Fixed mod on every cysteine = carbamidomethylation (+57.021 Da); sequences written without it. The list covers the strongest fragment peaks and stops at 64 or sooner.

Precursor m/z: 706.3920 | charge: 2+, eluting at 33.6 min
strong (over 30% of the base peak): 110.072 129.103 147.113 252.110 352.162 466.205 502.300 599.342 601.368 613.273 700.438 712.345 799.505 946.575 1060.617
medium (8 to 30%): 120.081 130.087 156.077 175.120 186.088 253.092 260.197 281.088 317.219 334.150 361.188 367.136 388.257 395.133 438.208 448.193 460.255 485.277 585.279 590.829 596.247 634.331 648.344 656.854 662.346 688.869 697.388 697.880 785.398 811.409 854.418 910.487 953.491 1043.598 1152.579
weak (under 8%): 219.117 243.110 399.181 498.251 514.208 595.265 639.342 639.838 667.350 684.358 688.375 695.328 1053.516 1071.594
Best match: VDHNFVVVNAGLK, very strong
PTMs: none | Molecular formula: C64H102N18O18 | Calculated mass: 1410.7619 Da | Mass error: +5.3 ppm | Explained intensity: 87% | Observed mass: 1410.769 Da | Stretches of unproven order: none
Ion assignments: imm H = 110.072; y11++ = 599.342; y10+ = 1060.617; y9+ = 946.575; b3+ = 352.162; y8+ = 799.505; y7+ = 700.438; b5+ = 613.273; y6+ = 601.368; y1-H2O+ = 129.103; b4+ = 466.205; y1+ = 147.113; y5+ = 502.300; internal HN = 252.110; b6+ = 712.345; y4+ = 388.257; y3+ = 317.219; prec-NH3++ = 697.880; internal DH = 253.092; y1-NH3+ = 130.087; b7+ = 811.409; b3-H2O+ = 334.150; prec-H2O++ = 697.388; y12++ = 656.854; a5+ = 585.279; y11-NH3++ = 590.829; y2+ = 260.197; b11+ = 1152.579; imm F = 120.081; internal DHN = 367.136; a4+ = 438.208; b4-H2O+ = 448.193; b8+ = 910.487; internal NFV = 361.188; internal NFVV = 460.255; y12-NH3++ = 648.344; internal NA = 186.088; y10-NH3+ = 1043.598; b5-NH3+ = 596.247; y5-NH3+ = 485.277; internal DHNF = 514.208; internal HNF = 399.181; internal HNFV = 498.251; internal NAG = 243.110; b5-H2O+ = 595.265

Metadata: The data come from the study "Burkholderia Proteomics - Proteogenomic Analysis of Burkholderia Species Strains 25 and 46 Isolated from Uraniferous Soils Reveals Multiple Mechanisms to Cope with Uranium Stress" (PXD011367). Derived from Burkholderia sp. H5.7(2011). Sample conditions: strain: SRS-46; genome: SAMN08567954; material: cells; treatment: untreated (no uranium); dose: 0 µM uranium; time: 1 day; medium: 4 M medium with 0.04% yeast extract. Proteins were cut into peptides with trypsin. Spectrometer: Q Exactive.